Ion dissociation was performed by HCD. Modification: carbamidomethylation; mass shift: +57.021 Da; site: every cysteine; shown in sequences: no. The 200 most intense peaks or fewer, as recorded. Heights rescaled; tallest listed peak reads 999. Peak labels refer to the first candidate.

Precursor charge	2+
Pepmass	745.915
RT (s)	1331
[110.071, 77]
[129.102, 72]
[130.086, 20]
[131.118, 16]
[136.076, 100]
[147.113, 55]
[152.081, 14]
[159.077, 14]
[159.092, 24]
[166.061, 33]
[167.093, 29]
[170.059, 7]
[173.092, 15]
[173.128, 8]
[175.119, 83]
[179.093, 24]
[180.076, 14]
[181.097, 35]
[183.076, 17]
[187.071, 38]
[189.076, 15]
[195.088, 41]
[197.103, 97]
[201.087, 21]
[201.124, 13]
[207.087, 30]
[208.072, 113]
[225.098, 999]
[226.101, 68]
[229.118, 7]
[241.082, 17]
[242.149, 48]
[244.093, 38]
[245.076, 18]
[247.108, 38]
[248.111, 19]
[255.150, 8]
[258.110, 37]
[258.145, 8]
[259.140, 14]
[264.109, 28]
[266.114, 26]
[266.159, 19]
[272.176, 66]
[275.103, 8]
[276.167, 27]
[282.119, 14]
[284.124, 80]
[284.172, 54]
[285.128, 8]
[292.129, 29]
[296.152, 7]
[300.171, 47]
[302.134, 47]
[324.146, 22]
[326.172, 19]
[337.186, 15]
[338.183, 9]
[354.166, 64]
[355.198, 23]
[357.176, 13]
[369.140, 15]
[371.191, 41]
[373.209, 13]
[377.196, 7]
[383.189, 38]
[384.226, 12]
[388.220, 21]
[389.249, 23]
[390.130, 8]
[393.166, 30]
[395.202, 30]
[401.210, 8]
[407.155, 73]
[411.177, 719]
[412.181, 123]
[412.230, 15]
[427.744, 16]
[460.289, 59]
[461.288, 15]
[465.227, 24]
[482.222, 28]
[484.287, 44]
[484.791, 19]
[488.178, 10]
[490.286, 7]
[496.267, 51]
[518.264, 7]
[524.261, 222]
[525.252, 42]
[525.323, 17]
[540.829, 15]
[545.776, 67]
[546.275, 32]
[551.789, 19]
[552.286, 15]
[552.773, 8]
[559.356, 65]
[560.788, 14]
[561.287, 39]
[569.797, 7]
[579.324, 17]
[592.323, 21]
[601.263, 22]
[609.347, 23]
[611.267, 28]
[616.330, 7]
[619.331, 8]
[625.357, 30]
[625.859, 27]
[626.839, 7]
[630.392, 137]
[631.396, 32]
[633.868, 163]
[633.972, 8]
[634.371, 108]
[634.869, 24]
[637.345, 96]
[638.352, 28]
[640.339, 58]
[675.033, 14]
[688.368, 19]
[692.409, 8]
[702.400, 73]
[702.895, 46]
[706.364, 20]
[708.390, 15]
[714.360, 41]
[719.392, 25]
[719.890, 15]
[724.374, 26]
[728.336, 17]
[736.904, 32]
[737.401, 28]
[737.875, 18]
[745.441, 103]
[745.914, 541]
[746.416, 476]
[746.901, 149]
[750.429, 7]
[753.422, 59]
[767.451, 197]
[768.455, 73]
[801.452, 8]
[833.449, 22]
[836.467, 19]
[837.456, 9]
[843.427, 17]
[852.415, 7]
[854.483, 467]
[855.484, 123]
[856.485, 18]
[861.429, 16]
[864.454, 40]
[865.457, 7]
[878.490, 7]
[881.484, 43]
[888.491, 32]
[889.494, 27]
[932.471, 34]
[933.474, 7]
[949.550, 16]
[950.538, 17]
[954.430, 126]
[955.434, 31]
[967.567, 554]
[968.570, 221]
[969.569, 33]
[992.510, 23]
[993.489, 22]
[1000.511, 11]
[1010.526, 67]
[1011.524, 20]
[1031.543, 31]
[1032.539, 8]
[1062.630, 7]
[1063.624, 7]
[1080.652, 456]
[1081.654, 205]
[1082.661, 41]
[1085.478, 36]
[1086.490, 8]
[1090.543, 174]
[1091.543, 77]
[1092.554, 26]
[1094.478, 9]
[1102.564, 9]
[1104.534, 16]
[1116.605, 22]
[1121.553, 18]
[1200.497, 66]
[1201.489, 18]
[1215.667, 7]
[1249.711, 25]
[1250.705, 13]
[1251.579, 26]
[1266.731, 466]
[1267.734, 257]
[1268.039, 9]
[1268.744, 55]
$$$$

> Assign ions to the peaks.
immonium H	110.071
immonium W	159.092
int(LS-CO)	173.128
y1	175.119
a2	197.103
int(LS)	201.124
b2-H2O	207.087
b2	225.098
b2 isotope	226.101
int(AVA)	242.149
y2-NH3	259.140
int(WI-CO)	272.176
y2	276.167
int(HW-CO)	296.152
int(WI)	300.171
int(HW)	324.146
int(LSH)	338.183
y7++	384.226
y3	389.249
b3-H2O	393.166
int(SHAV)	395.202
b3	411.177
b3 isotope	412.181
y8++	427.744
y4	460.289
y4 isotope	461.288
y9++	484.287
y9++ isotope	484.791
a4	496.267
b4	524.261
y10++	540.829
b10++	551.789
b10++ isotope	552.286
y5	559.356
a5	609.347
b5-H2O	619.331
y11-NH3++	625.357
y11-NH3++ isotope	625.859
y6	630.392
y6 isotope	631.396
y11++	633.868
y11++ isotope	634.371
y11++ 2nd isotope	634.869
b5	637.345
b5 isotope	638.352
y12++	702.400
y12++ isotope	702.895
b6-H2O	706.364
b6	724.374
p-H2O++	736.904
p-H2O++ isotope	737.401
p++	745.914
p++ isotope	746.416
y7-NH3	750.429
y7	767.451
y7 isotope	768.455
y8-H2O	836.467
y8-NH3	837.456
b7-H2O	843.427
y8	854.483
y8 isotope	855.484
y8 2nd isotope	856.485
b7	861.429
b8	932.471
b8 isotope	933.474
y9-H2O	949.550
y9-NH3	950.538
y9	967.567
y9 isotope	968.570
y9 2nd isotope	969.569
b9	1031.543
b9 isotope	1032.539
y10-NH3	1063.624
y10	1080.652
y10 isotope	1081.654
y10 2nd isotope	1082.661
b11	1215.667
y11-NH3	1249.711
y11-NH3 isotope	1250.705
y11	1266.731
y11 isotope	1267.734
y11 2nd isotope	1268.744

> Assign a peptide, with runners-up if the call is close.
#1 SHWILSHAVALTR [0.99]

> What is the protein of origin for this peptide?
Argininosuccinate lyase (ASL, P04424), residues 170 to 182.

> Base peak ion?
You are looking at b2 at m/z 225.098, which corresponds to the first 2 residues (SH), charge 1+.

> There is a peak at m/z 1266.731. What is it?
m/z 1266.731 is y11: the last 11 residues (WILSHAVALTR), charge 1+.

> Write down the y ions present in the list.
y1, y2, y3, y4, y5, y6, y7, y8, y9, y10, y11 and y12.